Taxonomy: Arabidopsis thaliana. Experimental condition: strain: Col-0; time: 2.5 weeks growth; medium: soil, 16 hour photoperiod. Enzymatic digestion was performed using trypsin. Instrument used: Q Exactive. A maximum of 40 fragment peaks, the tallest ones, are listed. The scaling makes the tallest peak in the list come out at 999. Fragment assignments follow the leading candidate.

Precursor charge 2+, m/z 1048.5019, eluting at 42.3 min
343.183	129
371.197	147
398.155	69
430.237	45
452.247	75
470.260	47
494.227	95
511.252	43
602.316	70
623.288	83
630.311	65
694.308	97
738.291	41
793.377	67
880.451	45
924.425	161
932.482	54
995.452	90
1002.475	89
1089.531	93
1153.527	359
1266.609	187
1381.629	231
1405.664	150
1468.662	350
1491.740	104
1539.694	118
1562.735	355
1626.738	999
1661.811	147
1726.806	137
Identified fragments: 1626.738 (y16); 1153.527 (y11); 1562.735 (y16-CH4SO); 1468.662 (y14); 1381.629 (y13); 1266.609 (y12); 924.425 (y8); 1661.811 (y17-CH4SO); 371.197 (b4); 1539.694 (y15); 694.308 (y6); 494.227 (y4); 1089.531 (y11-CH4SO); 995.452 (y9); 452.247 (b5-H2O); 793.377 (y7); 630.311 (y6-CH4SO); 470.260 (b5)
Best hit: EGAIVSASDISAAMVAEAEM[Oxidation]K
How sure: secure, 99%
Modified residues: oxidation on M20; Molecular formula: C86H146N22O34S2; Monoisotopic mass: 2094.9813 Da; Error: +3.8 ppm; Share of listed intensity explained: 78%; Bonds covered: 12 of 20; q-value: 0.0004; Residues the ladder does not order: E1-I4, S11-A12, A16-E17, A18-K21